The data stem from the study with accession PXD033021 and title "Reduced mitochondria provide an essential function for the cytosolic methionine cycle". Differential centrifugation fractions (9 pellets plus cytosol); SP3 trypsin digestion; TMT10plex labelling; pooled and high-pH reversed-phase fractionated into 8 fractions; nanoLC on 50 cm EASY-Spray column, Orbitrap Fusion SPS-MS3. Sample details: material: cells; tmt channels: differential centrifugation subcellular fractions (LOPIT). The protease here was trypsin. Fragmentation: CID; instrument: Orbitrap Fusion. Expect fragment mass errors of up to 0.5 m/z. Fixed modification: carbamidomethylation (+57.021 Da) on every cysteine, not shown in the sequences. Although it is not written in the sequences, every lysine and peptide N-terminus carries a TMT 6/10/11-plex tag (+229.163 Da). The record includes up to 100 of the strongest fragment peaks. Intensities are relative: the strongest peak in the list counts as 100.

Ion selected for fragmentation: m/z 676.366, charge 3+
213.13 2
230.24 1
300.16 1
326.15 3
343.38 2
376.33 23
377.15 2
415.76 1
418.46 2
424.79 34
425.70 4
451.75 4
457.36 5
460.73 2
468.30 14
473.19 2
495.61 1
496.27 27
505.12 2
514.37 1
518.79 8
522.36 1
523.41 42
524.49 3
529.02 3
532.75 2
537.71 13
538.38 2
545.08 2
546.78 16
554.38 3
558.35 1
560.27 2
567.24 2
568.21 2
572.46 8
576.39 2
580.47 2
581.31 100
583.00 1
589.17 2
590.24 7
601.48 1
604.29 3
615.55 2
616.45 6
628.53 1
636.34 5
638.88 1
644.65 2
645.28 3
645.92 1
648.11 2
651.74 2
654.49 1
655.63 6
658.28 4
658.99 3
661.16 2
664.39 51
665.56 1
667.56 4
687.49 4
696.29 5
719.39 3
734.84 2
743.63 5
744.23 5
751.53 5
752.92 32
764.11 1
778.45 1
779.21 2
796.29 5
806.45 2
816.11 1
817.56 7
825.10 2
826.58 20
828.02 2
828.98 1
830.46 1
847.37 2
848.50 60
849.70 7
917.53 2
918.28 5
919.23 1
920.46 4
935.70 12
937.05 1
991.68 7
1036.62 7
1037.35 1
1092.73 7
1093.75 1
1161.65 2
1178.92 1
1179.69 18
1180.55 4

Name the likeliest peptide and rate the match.
GAVFDSNATSPDLFK
Estimated confidence: near certain

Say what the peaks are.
[(376.33, "y1"), (523.41, "y2"), (751.53, "y4"), (848.50, "y5"), (424.79, "y5^2"), (935.70, "y6"), (468.30, "y6^2"), (1036.62, "y7"), (518.79, "y7^2"), (554.38, "y8^2"), (457.36, "b3"), (719.39, "b5"), (920.46, "b7"), (991.68, "b8"), (496.27, "b8^2"), (1092.73, "b9"), (546.78, "b9^2"), (1179.69, "b10"), (752.92, "b13^2"), (537.71, "b9-H2O^2"), (1161.65, "b10-H2O"), (581.31, "b10-H2O^2"), (826.58, "b14^2 or y13-H2O^2"), (377.15, "y1 isotope"), (524.49, "y2 isotope"), (849.70, "y5 isotope"), (1093.75, "b9 isotope"), (1180.55, "b10 isotope")]